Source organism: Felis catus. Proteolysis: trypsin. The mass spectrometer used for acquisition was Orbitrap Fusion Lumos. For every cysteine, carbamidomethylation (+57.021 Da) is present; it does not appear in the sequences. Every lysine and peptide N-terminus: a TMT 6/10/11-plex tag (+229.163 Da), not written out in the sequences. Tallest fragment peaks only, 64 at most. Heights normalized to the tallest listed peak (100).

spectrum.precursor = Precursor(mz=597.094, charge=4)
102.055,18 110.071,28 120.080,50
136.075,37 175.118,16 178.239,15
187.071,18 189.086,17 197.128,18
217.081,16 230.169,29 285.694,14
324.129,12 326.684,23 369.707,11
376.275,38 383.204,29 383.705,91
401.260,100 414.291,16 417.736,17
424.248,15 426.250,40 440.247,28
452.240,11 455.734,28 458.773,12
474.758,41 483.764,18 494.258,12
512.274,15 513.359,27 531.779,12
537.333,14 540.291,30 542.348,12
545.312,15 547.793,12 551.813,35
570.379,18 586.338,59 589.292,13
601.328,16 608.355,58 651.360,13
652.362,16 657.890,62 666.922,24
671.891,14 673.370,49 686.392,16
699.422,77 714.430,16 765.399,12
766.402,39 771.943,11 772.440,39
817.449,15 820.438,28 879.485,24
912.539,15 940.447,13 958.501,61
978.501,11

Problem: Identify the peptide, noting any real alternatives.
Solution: IAVGSDADIVIWDPKATR (high, 99%)

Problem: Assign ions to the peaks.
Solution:
y1: 175.118
whole tag: 230.169
y5 2+: 401.260
b2: 414.291
y6 2+: 458.773
b3: 513.359
y7 2+: 551.813
b4: 570.379
y8 2+: 608.355
y9 2+: 657.890
y10 2+: 714.430
y11 2+: 771.943
b6: 772.440
b8: 958.501

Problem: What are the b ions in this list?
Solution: b2, b3, b4, b6 and b8.

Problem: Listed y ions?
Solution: y1, y5, y6, y7, y8, y9, y10 and y11.